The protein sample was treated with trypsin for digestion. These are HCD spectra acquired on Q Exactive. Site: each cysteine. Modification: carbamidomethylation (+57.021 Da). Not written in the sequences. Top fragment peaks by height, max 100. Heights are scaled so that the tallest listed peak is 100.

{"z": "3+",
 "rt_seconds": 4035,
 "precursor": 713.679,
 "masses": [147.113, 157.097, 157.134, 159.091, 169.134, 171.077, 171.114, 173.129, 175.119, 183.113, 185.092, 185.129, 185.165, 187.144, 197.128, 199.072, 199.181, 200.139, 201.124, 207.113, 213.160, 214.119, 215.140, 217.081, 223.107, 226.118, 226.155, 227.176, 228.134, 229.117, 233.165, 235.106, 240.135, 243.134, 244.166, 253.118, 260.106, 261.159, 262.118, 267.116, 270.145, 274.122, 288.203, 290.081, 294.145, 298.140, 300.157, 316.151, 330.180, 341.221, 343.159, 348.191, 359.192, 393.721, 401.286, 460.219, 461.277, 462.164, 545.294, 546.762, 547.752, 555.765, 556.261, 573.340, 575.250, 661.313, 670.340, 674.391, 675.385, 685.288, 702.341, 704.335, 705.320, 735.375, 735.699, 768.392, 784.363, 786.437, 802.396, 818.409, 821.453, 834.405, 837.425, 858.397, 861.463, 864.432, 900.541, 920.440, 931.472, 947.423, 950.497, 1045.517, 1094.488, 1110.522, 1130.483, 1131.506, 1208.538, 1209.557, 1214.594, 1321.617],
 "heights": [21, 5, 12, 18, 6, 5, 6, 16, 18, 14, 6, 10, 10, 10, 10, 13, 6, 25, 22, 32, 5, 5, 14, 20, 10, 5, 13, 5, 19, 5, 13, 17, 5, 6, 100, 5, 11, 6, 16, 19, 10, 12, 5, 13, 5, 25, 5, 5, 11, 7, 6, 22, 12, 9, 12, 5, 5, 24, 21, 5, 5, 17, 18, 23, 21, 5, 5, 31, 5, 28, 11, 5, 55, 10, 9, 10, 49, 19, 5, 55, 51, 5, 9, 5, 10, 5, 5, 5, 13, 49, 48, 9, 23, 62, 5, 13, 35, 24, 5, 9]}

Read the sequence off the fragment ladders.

Neutral precursor mass: 2138.015 Da, from m/z 713.679 at charge 3+.

Take water plus a proton (19.018) as the start and read the y series from the C-terminus:
y1 147.113: +128.095 = K
y2 244.166: +97.053 = P
y3 359.192: +115.026 = D
y5 545.294: +186.102 = perhaps S + V (order unknown)
y6 705.320: +160.026 = C(+57.02)
y7 818.409: +113.089 = L/I
Spacing between the final y ion and MH+: 1320.61 = an unassigned stretch

Series: b; read from: N-terminus; start: a proton (1.007):
b? 556.261: +555.254 = an unassigned stretch
b? 685.288: +129.027 = E
b? 784.363: +99.075 = V
b? 947.423: +163.060 = Y
b? 1094.488: +147.065 = F
b? 1208.538: +114.050 = N
b? 1321.617: +113.079 = L/I

From these steps alone: [gap 555.254]EVYFNLLC[gap 186.102]DPK. L = Leu or Ile.

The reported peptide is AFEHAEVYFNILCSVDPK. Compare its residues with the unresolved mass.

- AFEHA: calculated 555.244, observed 555.254
- SV: calculated 186.100, observed 186.102
Peptide mass: 2138.014 Da (calculated).

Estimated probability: 0.99
Assigned peaks: y1 (147.11), y2-H2O (226.16), y2 (244.17), int AEV (300.16), int NIL (341.22), y3 (359.19), int LCSV (460.22), int CSVD (462.16), y5 (545.29), b9 2+ (547.75), b5 (556.26), b11 2+ (661.31), b6 (685.29), y6 (705.32), b7 (784.36), y7 (818.41), b8 (947.42), b9 (1094.49), b10 (1208.54), b11 (1321.62)